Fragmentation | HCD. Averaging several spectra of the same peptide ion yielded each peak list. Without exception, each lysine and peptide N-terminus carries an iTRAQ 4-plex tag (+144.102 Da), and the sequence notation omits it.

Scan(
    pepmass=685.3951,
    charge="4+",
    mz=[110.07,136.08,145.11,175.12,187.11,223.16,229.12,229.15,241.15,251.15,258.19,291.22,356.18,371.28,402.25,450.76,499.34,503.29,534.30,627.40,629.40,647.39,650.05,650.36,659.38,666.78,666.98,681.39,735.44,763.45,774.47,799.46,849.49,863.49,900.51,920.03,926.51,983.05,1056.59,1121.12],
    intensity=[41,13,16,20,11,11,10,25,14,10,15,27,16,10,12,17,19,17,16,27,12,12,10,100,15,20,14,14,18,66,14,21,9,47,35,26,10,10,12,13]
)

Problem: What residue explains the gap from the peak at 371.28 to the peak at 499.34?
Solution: The distance between the peaks is 128.06, which fits the residue mass of glutamine (Q), 128.06.

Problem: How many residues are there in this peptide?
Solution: Length: 21 residues.

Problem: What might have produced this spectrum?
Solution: LIQQFLTLRPDQQLHIFNTLR
Confidence in the match: almost certain

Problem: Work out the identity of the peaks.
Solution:
- 650.36: y5
- 763.45: y6
- 863.49: b13^2+
- 110.07: imm. H
- 900.51: y7
- 627.40: b4
- 920.03: b14^2+
- 799.46: b12^2+
- 175.12: y1
- 499.34: b3
- 735.44: b11^2+
- 450.76: y7^2+
- 503.29: y4
- 145.11: cleaved tag
- 258.19: b1
- 659.38: b15^3+
- 774.47: b5
- 629.40: b9^2+
- 1056.59: y17^2+
- 223.16: int. LH-CO
- 251.15: int. LH
- 983.05: y16^2+
- 926.51: y15^2+
- 371.28: b2

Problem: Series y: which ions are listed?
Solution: y1, y4, y5, y6, y7, y15, y16 and y17.

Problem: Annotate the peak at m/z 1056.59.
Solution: Peak m/z 1056.59 -> y17^2+: the last 17 residues (FLTLRPDQQLHIFNTLR), charge 2+.

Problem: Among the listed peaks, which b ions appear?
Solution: b1, b2, b3, b4, b5, b9, b11, b12, b13, b14 and b15.